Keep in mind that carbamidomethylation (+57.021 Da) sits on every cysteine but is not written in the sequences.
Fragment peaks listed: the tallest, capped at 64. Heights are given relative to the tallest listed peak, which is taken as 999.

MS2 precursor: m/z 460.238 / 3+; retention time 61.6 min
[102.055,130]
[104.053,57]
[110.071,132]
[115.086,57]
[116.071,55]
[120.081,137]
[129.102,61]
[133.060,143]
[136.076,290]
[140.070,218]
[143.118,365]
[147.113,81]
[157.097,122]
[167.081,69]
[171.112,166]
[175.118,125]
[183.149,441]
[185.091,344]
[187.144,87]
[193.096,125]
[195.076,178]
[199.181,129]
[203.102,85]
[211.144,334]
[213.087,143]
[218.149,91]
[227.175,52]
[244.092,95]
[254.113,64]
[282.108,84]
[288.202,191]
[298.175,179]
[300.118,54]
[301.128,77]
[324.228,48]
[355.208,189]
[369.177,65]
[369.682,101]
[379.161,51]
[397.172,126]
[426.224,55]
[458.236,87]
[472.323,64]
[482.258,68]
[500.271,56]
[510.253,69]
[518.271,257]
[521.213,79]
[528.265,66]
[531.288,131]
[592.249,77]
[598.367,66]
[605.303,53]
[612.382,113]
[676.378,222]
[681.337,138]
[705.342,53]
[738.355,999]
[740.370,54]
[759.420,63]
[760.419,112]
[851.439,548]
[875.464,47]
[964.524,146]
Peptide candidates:
1. ETSPLIGYYHAK (99%)
PTMs: none; Monoisotopic mass: 1377.6929 Da; Bond coverage: 9 of 11; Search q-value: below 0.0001; Order not shown by the fragments: E1-S3
Fragment assignments: 738.355 = y6, 851.439 = y7, 183.149 = internal PL-CO, 143.118 = internal IG-CO, 185.091 = internal SP, 211.144 = internal PL, 136.076 = imm(Y), 518.271 = y4, 355.208 = y3, 298.175 = internal SPL, 171.112 = internal IG, 964.524 = y8, 213.087 = b2-H2O, 681.337 = y5, 110.071 = imm(H), 531.288 = y9²⁺, 102.055 = a1, 199.181 = internal LI-CO, 397.172 = b4-H2O, 157.097 = internal SP-CO, 369.682 = y6²⁺, 218.149 = y2, 203.102 = a2, 147.113 = y1, 521.213 = internal GYYH, 301.128 = internal YH, 167.081 = internal SP-H2O, 510.253 = b5-H2O, 528.265 = b5, 129.102 = y1-H2O, 500.271 = a5, 426.224 = y7²⁺, 300.118 = b3-H2O, 227.175 = internal LI, 324.228 = internal PLI

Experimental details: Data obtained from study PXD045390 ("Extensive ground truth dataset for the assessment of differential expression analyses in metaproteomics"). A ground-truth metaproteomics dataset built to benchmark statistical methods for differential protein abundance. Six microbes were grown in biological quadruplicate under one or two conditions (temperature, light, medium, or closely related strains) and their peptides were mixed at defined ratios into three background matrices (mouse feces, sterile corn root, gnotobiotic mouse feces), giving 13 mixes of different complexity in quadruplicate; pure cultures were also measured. The protein sample was treated with trypsin for digestion. Instrument: Orbitrap Exploris 480 (fragmentation by HCD).